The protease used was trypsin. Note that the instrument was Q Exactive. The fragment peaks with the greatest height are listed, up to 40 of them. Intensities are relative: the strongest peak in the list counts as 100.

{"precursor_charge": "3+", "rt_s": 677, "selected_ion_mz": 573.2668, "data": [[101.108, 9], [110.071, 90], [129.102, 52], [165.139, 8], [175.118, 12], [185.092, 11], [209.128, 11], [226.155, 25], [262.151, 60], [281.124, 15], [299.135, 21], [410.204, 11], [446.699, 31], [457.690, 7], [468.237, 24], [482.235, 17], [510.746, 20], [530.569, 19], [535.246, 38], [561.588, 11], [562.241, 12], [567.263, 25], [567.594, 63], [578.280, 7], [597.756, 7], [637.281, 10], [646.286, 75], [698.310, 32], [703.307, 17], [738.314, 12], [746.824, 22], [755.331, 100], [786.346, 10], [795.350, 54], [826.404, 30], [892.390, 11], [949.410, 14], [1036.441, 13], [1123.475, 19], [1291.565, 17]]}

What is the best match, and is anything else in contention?
KPSNPASSGHGYGSESR
How sure: 99%
Competing matches: none

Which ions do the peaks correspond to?
755.331 y7
110.071 H immonium
646.286 y13²⁺
567.594 precursor-NH3³⁺
262.151 y2
795.350 y16²⁺
535.246 y5
698.310 y6
446.699 y8²⁺
826.404 b9
226.155 b2
567.263 precursor-H2O³⁺
746.824 y15²⁺
299.135 internal-PSN
510.746 b11²⁺
530.569 y16³⁺
1123.475 y11
703.307 y14²⁺
482.235 b10²⁺
1291.565 y13
281.124 internal-PSN-H2O
949.410 y9
1036.441 y10
562.241 y11²⁺
175.118 y1
185.092 internal-PS
892.390 y8
410.204 b4-NH3
209.128 b2-NH3
637.281 y13-H2O²⁺
786.346 y16-H2O²⁺
101.108 a1
597.756 y12²⁺